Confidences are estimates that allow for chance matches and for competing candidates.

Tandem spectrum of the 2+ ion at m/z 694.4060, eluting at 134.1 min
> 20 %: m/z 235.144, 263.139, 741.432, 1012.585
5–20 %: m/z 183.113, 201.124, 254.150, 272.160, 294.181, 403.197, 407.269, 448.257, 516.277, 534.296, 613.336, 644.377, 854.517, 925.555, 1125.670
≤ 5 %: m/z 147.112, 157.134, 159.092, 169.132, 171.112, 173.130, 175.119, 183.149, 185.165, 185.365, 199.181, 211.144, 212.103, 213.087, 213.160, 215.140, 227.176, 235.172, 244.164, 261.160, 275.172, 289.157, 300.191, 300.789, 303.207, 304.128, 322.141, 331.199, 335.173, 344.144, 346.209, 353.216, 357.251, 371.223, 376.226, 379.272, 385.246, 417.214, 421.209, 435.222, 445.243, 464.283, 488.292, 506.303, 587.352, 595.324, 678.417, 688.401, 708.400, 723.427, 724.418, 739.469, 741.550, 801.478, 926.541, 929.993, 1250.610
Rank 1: YVISAIPPVLGMK (99%)
Molecular formula: C66H110N14O16S
Share of listed intensity explained: 76%
Bonds covered: 9 of 12
Protein: Amine oxidase [flavin-containing] B (Maob, P19643)
Protein positions: 259-271
Marked peaks: 147.112 [y1], 171.112 [int(LG)], 173.130 [int(IS-CO)], 183.113 [int(IS-H2O)], 183.149 [int(IP-CO)], 185.165 [int(VI-CO)], 201.124 [int(IS)], 211.144 [int(IP)], 213.160 [int(VI)], 235.144 [a2], 254.150 [int(ISA-H2O)], 263.139 [b2], 272.160 [int(ISA)], 294.181 [int(PPV)], 300.191 [int(VIS)], 335.173 [y3], 371.223 [y7 2+], 376.226 [b3], 385.246 [int(ISAI)], 445.243 [b4-H2O], 448.257 [y4], 516.277 [b5-H2O], 534.296 [b5], 595.324 [int(PPVLGM)], 644.377 [y6], 724.418 [y7-NH3], 741.432 [y7], 854.517 [y8], 925.555 [y9], 1012.585 [y10], 1125.670 [y11]
Likely interfering peptide: ILESDRKEPLFGISTGNIITGLAAGAK (4+), giving 227.176 [b2], 275.172 [y3], 346.209 [y4], 587.352 [y7], 688.401 [y8], 801.478 [y9]

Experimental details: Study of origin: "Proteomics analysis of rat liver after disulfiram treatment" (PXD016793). The biological material was derived from Rattus norvegicus. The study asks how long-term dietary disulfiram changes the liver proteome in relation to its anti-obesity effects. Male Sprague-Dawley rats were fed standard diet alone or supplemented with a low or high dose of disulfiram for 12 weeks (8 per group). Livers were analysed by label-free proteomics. Sample details: strain: Sprague-Dawley; material: liver; treatment: none (standard diet alone); dose: 0 mg/kg body weight; medium: standard diet; time: 12 weeks. Peptides were produced with trypsin as the protease. Fragmentation was carried out by HCD, with Q Exactive as the instrument.